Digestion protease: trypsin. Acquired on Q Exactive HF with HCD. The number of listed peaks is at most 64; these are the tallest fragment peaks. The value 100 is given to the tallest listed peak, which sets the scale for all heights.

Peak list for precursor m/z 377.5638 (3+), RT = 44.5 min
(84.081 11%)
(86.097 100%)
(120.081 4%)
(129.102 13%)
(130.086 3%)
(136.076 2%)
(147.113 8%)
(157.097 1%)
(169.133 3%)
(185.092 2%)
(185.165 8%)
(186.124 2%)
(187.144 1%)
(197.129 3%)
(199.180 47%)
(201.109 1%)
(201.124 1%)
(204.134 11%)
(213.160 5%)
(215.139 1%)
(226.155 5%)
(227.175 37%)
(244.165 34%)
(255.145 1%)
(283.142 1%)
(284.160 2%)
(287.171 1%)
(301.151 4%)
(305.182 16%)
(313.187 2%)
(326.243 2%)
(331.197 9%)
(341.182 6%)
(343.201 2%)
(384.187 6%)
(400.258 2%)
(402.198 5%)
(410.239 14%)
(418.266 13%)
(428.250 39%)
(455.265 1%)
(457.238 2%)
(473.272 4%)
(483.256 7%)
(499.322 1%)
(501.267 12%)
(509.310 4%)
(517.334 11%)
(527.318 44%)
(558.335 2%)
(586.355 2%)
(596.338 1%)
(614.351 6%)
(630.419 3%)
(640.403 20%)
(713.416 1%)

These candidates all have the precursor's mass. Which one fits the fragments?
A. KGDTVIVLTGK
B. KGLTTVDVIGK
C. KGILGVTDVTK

A
Series b and y, matched ions: 12 for A, 4 for B and 2 for C.

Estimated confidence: 0.99
Assigned peaks: 84.081 immonium K-NH3; 86.097 immonium L/I; 129.102 y1-H2O; 130.086 y1-NH3; 147.113 y1; 186.124 b2; 201.124 y4-NH3^2; 204.134 y2; 283.142 b3-H2O; 287.171 y3-H2O; 301.151 b3; 305.182 y3; 384.187 b4-H2O; 400.258 y4-H2O; 402.198 b4; 418.266 y4; 473.272 a5; 483.256 b5-H2O; 499.322 y5-H2O; 501.267 b5; 517.334 y5; 586.355 a6; 596.338 b6-H2O; 614.351 b6; 630.419 y6; 713.416 b7
Apparently also in the isolation window: ILVPSPK [z=2] - 227.175 b2; 244.165 y2; 326.243 b3; 331.197 y3; 428.250 y4; 527.318 y5; 640.403 y6